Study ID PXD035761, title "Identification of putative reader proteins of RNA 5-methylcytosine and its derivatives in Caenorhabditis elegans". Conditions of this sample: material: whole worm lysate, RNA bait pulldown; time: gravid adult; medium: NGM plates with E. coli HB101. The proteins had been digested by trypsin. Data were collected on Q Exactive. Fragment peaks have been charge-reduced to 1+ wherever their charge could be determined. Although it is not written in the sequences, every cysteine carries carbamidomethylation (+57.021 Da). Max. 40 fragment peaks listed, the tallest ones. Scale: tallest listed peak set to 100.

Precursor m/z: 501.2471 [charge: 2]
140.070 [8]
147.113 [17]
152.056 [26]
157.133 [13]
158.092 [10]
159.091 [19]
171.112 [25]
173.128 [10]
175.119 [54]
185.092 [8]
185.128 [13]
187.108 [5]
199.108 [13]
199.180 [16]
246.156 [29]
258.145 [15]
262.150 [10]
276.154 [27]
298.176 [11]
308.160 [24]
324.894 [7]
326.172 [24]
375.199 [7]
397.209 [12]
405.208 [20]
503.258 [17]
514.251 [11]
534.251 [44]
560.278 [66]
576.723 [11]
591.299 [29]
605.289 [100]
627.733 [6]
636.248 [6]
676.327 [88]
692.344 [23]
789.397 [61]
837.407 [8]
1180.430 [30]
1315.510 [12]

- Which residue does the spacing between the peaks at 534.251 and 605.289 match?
  Measured gap 71.038 versus residue mass 71.037: a match to alanine (A).

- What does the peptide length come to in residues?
  Residues: 9.

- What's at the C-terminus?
  R = arginine.

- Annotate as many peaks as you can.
  175.119 y1 +R, 405.208 y3 +TE, 534.251 y4 +E, 605.289 y5 +A, 676.327 y6 +A, 326.172 b3 +[Gln->pyro-Glu]-QTI, 397.209 b4 +A, 158.092 y1-NH3, 308.160 b3-H2O, 185.092 a2, 298.176 a3, 157.133 IA-CO internal, 185.128 IA internal

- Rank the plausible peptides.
  [Gln->pyro-Glu]-QTIAAETER - high

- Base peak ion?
  It is y5 at m/z 605.289: the last 5 residues (AETER), charge 1+.

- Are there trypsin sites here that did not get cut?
  Zero missed sites.

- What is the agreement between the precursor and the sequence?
  The deviation from the calculated m/z of 501.2485 is -2.9 ppm.